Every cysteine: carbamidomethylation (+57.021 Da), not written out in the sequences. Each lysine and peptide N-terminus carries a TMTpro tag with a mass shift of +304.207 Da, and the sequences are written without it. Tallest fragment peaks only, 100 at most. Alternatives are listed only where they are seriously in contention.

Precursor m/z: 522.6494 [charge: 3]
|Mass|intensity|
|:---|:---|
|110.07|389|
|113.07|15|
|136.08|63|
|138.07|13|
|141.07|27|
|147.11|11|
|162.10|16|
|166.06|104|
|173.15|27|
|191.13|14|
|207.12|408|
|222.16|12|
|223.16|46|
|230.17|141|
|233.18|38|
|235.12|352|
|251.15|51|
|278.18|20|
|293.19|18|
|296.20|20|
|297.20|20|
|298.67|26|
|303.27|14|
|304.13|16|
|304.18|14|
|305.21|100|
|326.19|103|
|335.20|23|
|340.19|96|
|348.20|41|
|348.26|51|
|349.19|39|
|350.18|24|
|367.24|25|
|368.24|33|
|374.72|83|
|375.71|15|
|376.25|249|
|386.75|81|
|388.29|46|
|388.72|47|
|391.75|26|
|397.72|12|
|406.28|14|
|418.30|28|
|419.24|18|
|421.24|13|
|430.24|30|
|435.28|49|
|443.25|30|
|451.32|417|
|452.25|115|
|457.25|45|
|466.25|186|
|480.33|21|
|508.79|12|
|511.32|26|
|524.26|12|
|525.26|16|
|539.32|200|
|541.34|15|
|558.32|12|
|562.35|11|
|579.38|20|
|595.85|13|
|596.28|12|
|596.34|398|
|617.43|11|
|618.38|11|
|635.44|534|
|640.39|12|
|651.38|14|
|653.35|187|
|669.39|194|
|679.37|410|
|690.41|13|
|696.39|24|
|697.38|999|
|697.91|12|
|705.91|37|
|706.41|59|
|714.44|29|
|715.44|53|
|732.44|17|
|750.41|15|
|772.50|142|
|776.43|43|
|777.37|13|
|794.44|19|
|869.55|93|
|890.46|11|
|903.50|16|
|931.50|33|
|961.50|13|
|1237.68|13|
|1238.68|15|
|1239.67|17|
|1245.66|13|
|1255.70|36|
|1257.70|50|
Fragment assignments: 451.32 y1, 635.44 y3, 772.50 y4, 386.75 y4^2, 869.55 y5, 435.28 y5^2, 595.85 y8^2, 376.25 b1, 539.32 b2, 596.34 b3, 697.38 b4, 794.44 b5, 931.50 b6, 466.25 b6^2, 558.32 b8^2, 617.43 y3-18, 679.37 b4-18, 776.43 b5-18, 457.25 b6-18^2, 348.26 a1, 511.32 a2, 669.39 a4, 903.50 a6, 207.12 int PH-28, 223.16 int HL-28, 235.12 int PH, 251.15 int HL, 348.20 int PHL, 419.24 int PHLA, 110.07 Imm-H, 136.08 Imm-Y, 305.21 tag ion
First choice: AYGTPHLAK (confidence 0.99)
Mods: only the fixed ones; Chemical formula: C60[13C]14H118N14[15N]4O18; Theoretical neutral mass: 1564.9223 Da; Share of listed intensity explained: 73%; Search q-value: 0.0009; Protein: Transcriptional regulator ERG (ERG, P11308); Residues: 22-30; Precursor neutral mass: 1564.926 Da

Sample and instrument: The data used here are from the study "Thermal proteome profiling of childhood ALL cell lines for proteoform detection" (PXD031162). organism=Homo sapiens. Sample details: material: cells; health: childhood B cell precursor acute lymphoblastic leukemia; extract: soluble protein after heat treatment; fraction: 57. Digest: trypsin. Fragmentation was carried out by HCD, with Q Exactive HF as the instrument.